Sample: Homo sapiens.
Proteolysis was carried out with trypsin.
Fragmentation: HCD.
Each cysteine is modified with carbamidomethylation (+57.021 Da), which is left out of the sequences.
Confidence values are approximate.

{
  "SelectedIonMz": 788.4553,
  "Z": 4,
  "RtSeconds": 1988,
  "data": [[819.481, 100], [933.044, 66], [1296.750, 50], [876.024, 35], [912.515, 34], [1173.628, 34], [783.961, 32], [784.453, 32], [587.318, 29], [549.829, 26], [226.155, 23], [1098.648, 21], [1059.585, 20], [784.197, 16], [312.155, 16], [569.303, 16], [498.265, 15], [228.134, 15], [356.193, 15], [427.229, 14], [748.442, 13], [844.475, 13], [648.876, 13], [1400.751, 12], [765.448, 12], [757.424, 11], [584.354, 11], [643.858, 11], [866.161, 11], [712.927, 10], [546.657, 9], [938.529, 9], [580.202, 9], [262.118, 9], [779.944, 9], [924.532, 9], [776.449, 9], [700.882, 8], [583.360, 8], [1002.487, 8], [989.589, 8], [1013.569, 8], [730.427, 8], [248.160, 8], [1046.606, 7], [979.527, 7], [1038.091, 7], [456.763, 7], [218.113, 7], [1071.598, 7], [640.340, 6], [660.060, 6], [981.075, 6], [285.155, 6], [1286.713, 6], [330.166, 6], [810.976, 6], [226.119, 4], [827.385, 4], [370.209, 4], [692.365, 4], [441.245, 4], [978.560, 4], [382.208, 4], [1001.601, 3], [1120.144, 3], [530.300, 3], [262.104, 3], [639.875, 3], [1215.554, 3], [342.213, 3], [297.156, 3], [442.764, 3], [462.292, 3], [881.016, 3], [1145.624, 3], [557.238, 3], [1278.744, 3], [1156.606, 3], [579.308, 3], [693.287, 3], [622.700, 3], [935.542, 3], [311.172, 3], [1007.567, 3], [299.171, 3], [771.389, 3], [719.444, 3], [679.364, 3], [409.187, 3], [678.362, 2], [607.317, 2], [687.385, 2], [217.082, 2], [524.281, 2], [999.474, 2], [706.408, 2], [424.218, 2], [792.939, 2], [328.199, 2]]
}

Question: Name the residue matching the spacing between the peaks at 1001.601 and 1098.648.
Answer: The observed gap, 97.047, agrees with the residue mass of proline (P), 97.053.

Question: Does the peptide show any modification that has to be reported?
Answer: None to report.

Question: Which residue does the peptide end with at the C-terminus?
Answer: Lysine [K].

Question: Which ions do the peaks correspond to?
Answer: internal SE (217.082); internal PK (226.155); internal NL (228.134); y2 (248.160); internal FN (262.118); internal NIA (299.171); b3-H2O (312.155); b3 (330.166); internal AAAK (342.213); internal NIAA (370.209); internal FFN (409.187); internal PKSQ (441.245); b8++ (456.763); y4 (462.292); b9++ (530.300); y16+++ (546.657); y10++ (549.829); internal PKPIF (583.360); y17+++ (584.354); b10++ (587.318); y12-H2O++ (639.875); b11++ (643.858); y12++ (648.876); y19+++ (660.060); b12-NH3++ (692.365); b12++ (700.882); y13++ (712.927); internal PKPIFF (730.427); y14++ (748.442); b13++ (757.424); b7 (765.448); y7 (776.449); y15++ (783.961); precursor-NH3++++ (784.197); precursor-NH3++++ M+1 (784.453); b14++ (792.939); y16-NH3++ (810.976); y16++ (819.481); y24+++ (866.161); y17++ (876.024); b8 (912.515); y18-NH3++ (924.532); y18++ (933.044); y19-NH3++ (981.075); y19++ (989.589); y9 (1001.601); y20-NH3++ (1038.091); y20++ (1046.606); b9 (1059.585); y10 (1098.648); y21++ (1120.144); b10-NH3 (1156.606); b10 (1173.628); y12-H2O (1278.744); b11 (1286.713); y12 (1296.750); b12 (1400.751)

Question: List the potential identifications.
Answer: {"LSEPKPIFFNLNIAAAKPTPPKSQVTLTK": "99%"}

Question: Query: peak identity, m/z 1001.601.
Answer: Identity of m/z 1001.601: y9 - the last 9 residues (PKSQVTLTK), charge 1+.